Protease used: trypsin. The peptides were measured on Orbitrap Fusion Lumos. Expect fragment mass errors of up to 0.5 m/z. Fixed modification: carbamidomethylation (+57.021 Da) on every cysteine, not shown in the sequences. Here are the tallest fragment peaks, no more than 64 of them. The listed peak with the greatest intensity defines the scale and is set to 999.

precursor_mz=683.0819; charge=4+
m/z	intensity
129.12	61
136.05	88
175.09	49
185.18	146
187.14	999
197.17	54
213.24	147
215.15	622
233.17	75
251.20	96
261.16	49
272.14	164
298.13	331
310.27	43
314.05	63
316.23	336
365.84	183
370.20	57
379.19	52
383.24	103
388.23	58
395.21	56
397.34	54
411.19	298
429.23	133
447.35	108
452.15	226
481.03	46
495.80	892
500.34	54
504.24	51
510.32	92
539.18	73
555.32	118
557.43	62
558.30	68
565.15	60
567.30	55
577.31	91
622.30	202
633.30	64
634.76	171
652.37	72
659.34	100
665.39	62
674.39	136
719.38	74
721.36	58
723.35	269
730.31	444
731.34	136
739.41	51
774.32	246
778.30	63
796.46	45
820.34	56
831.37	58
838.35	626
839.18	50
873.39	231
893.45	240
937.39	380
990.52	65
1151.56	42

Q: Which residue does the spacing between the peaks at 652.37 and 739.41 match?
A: Difference 87.04, in line with serine (S) (residue mass 87.03).

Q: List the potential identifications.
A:
1. IHQCISINM(+15.99)LADKLNMTPEEAER, probability 90%
2. IHQCISINMLADKLNM(+15.99)TPEEAER, probability 5%
The doubt is over which residue is modified.

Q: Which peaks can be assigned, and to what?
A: y6 at 730.31; y6²⁺ at 365.84; y6 M+1 at 731.34; y11²⁺ at 659.34; b2 at 251.20; b2-H2O at 233.17; b4 at 539.18; b5 at 652.37; y5 at 633.30; b9²⁺ at 557.43; y7 at 831.37; b6-H2O at 721.36; b6²⁺ at 370.20; b3 at 379.19; y4 at 504.24; b6 at 739.41; y1 at 175.09

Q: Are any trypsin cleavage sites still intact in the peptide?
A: Cleavage did not occur after K13; the total is 1.

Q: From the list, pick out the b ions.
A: b2, b3, b4, b5, b6 and b9.

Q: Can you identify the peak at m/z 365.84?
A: The ion y6²⁺ accounts for m/z 365.84: the last 6 residues (PEEAER), charge 2+.